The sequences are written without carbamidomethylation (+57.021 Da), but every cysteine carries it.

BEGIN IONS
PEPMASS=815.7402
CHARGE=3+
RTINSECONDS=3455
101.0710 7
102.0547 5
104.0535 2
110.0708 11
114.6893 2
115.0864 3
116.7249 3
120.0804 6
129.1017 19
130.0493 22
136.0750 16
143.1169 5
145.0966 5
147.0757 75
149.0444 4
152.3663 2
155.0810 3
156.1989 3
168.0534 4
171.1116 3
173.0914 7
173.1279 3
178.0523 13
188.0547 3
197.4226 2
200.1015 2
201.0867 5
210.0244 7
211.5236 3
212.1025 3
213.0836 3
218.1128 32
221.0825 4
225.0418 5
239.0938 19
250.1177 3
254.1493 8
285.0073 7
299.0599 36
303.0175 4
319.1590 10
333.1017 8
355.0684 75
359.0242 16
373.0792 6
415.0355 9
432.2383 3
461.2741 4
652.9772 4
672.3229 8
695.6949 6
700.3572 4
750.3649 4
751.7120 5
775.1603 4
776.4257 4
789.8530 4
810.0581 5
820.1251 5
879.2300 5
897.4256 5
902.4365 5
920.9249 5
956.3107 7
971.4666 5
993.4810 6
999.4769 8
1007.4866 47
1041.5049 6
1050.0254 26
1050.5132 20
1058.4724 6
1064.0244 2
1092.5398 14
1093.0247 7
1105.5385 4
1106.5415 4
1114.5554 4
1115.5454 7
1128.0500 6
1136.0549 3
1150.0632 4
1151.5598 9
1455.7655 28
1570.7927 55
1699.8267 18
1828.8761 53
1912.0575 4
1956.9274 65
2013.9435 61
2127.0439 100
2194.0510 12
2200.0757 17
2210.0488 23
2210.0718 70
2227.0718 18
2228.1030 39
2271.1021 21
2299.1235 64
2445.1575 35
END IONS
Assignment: (ac)-MEKLRRVLSGQDDEEQGLTAQ
Estimated probability: 0.90
Close rivals: n/a
Modifications: acetylation on the N-terminus; Calculated mass: 2444.1966 Da; Precursor error: +0.9 ppm; Matched intensity: 56%; Bonds covered: 9 of 20; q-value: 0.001; Measured neutral mass: 2444.199 Da; Order taken from the database: M1-D12
Annotated peaks: y1 147.08 | y2 218.11 | y3 319.16 | y4 432.24 | b12 1455.77 | b13 1570.79 | b14 1699.83 | b15 1828.88 | b16 1956.93 | b17 2013.94 | b17++ 1007.49 | b18 2127.04 | b18++ 1064.02 | b19 2228.10 | b19++ 1114.56 | b20 2299.12 | b20++ 1150.06 | y1-NH3 130.05 | y2-H2O 200.10 | y2-NH3 201.09 | y20-NH3++ 1128.05 | b19-H2O 2210.07 | b19-H2O++ 1105.54 | precursor-NH3+++ 810.06 | internal GL-CO 143.12 | internal TA-CO 145.10 | internal TA-H2O 155.08 | internal GL 171.11 | internal TA 173.09 | Imm-Q 101.07 | Imm-E 102.05 | Imm-M 104.05

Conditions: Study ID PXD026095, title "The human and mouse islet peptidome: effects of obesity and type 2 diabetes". Species in the dataset: Homo sapiens and Mus musculus. No protease was used to prepare these peptides. Note that the instrument was Q Exactive.